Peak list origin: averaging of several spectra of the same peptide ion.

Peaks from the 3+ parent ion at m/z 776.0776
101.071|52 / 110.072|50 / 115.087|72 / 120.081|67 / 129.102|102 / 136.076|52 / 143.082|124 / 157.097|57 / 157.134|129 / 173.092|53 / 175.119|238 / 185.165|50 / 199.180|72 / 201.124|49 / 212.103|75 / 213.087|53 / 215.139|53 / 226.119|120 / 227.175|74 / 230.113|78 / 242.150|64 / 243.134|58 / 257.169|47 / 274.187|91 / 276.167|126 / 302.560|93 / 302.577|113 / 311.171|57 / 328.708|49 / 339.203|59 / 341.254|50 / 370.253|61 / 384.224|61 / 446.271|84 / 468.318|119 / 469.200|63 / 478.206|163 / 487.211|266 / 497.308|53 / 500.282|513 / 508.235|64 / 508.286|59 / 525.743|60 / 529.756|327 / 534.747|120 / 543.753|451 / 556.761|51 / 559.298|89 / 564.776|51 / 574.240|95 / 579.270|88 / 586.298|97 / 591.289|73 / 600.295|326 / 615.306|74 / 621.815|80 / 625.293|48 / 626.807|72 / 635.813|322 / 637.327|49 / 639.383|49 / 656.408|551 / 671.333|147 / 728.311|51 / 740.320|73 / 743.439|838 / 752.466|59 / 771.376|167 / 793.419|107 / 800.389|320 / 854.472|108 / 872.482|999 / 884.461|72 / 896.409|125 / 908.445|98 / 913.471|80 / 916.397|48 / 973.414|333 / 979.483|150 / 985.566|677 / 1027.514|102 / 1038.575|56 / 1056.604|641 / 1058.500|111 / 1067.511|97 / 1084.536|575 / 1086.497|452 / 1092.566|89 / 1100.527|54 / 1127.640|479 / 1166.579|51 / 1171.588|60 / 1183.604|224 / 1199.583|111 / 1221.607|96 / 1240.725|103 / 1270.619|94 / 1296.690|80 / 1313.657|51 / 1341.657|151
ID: AC[Carbamidomethyl]GREPGSTGLLAAIESPLGITR 99%
Modifications: carbamidomethylation on C2 | Chemical formula: C98H168N30O33S | Monoisotopic mass: 2325.2111 Da | Intensity explained: 59% | From protein: Citrate lyase subunit beta (citE, P0A9I1) | Position in protein: 124-146
Fragment annotation:
AA-CO internal: 115.087
AA internal: 143.082
y(1): 175.119
LL-CO internal: 199.180
IT internal: 215.139
LL internal: 227.175
IE internal: 243.134
y(2): 276.167
y(6)++: 328.708
y(4): 446.271
b(10)-H2O++: 478.206
b(10)++: 487.211
b(11)-H2O++: 534.747
b(11)++: 543.753
b(5): 574.240
b(12)-H2O++: 591.289
b(12)++: 600.295
b(13)-H2O++: 626.807
b(13)++: 635.813
y(6)-NH3: 639.383
y(6): 656.408
b(14)++: 671.333
b(7): 728.311
y(7): 743.439
y(8)-H2O: 854.472
y(8): 872.482
b(9): 916.397
b(10): 973.414
y(9): 985.566
y(10): 1056.604
a(11): 1058.500
b(11): 1086.497
y(11): 1127.640
a(12): 1171.588
b(12): 1199.583
y(12): 1240.725
b(13): 1270.619
a(14): 1313.657
b(14): 1341.657

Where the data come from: Biological source: Escherichia coli. Fragment ions were generated by HCD.